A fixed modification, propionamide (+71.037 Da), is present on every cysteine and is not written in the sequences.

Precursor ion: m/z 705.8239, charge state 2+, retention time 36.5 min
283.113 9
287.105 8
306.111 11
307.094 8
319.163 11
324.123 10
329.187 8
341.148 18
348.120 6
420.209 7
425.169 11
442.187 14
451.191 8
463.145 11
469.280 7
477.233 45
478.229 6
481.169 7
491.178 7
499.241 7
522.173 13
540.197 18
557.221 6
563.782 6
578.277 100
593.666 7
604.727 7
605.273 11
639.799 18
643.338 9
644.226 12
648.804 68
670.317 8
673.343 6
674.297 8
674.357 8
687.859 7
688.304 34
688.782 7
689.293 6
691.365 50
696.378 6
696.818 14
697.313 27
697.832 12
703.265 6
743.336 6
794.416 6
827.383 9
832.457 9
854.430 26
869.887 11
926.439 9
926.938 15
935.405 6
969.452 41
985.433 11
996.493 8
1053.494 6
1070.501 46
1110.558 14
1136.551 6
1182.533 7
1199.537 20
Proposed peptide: NPETDYLTGTDGK (very strong, 99%)
PTMs: none
Theoretical neutral mass: 1409.6311 Da
Mass error: +1.6 ppm
Explained intensity: 61%
Protein match: Aconitate hydratase, mitochondrial (ACO2, Q99798)
Species: Homo sapiens
Precursor neutral mass: 1409.633 Da
Peptide ends: one end was not made by the enzyme
Order taken from the database: D11-K13
Fragment matches:
283.113 9 ?
287.105 8 ?
306.111 11 ?
307.094 8 ?
319.163 11 y3
324.123 10 b3-NH3
329.187 8 ?
341.148 18 b3
348.120 6 ?
420.209 7 y4
425.169 11 b4-NH3
442.187 14 b4
451.191 8 ?
463.145 11 ?
469.280 7 ?
477.233 45 y5
478.229 6 ?
481.169 7 ?
491.178 7 ?
499.241 7 ?
522.173 13 ?
540.197 18 b5-NH3
557.221 6 b5
563.782 6 ?
578.277 100 y6
593.666 7 ?
604.727 7 ?
605.273 11 ?
639.799 18 y12-H2O++
643.338 9 ?
644.226 12 ?
648.804 68 y12++
670.317 8 ?
673.343 6 y7-H2O
674.297 8 ?
674.357 8 ?
687.859 7 ?
688.304 34 ?
688.782 7 ?
689.293 6 ?
691.365 50 y7
696.378 6 ?
696.818 14 prec-H2O++
697.313 27 prec-NH3++
697.832 12 ?
703.265 6 b6-NH3
743.336 6 ?
794.416 6 ?
827.383 9 ?
832.457 9 ?
854.430 26 y8
869.887 11 ?
926.439 9 ?
926.938 15 ?
935.405 6 ?
969.452 41 y9
985.433 11 ?
996.493 8 ?
1053.494 6 y10-NH3
1070.501 46 y10
1110.558 14 ?
1136.551 6 ?
1182.533 7 y11-NH3
1199.537 20 y11

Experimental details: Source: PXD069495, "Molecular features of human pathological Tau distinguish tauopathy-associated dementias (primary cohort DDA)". Species sampled: Homo sapiens. enzyme=trypsin. Data were collected on timsTOF Pro.